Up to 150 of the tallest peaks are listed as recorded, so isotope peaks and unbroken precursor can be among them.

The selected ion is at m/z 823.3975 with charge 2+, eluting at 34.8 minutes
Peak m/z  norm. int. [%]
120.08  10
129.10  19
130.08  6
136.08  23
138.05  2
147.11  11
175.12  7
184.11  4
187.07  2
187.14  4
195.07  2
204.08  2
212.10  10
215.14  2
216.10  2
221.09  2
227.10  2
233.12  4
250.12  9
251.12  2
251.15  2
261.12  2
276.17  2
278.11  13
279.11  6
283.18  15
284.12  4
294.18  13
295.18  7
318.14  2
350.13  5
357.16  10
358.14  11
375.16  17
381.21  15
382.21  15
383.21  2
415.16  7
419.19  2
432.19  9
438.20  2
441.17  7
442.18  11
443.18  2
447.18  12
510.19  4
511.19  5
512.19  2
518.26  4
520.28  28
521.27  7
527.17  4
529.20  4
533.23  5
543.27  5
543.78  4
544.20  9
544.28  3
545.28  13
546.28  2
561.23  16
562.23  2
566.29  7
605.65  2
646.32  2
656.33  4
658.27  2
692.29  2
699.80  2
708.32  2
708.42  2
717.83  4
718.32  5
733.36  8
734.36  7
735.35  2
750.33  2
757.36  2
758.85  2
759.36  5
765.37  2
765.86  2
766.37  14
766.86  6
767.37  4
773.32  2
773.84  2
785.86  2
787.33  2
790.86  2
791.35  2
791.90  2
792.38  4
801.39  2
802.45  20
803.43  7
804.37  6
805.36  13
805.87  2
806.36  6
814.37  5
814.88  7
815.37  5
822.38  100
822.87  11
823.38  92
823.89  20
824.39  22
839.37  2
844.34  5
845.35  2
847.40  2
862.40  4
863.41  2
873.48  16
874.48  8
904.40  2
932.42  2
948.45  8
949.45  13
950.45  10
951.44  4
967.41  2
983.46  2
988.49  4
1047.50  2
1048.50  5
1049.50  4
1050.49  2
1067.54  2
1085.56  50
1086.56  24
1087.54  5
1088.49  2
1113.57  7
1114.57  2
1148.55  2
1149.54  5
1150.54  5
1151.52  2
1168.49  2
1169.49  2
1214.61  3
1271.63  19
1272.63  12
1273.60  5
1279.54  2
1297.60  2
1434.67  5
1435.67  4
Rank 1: NPYGEPDAPGKPEFK [99%]
PTMs: none
Chemical formula: C75H108N18O24
Error: +1.3 ppm
Share of listed intensity explained: 37%
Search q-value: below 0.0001
Neutral mass: 1644.780 Da
Identified fragments:
F immonium 120.08
y1-H2O 129.10
y1-NH3 130.08
Y immonium 136.08
y1 147.11
a2 184.11
int GE 187.07
b2-NH3 195.07
b2 212.10
int YG 221.09
int EP 227.10
int PY 261.12
int PGK 283.18
int GEP 284.12
y2 294.18
int PYG 318.14
int YGE 350.13
b3-H2O 357.16
b3-NH3 358.14
b3 375.16
b4-NH3 415.16
b4 432.19
int PDAPG 438.20
int PYGE 447.18
y4 520.28
b5 561.23
b5 M+1 562.23
y14^2+ 766.37
y7 802.45
precursor-NH3^2+ 814.88
b8 844.34
b8 M+1 845.35
y8 873.48
y8 M+1 874.48
y10 1085.56
y10 M+1 1086.56
y12 1271.63
y12 M+1 1272.63

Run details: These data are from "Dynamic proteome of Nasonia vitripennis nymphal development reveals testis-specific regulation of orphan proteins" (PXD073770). Organism(s): Nasonia vitripennis. Digestion enzyme: trypsin. Note that the instrument was Q Exactive HF.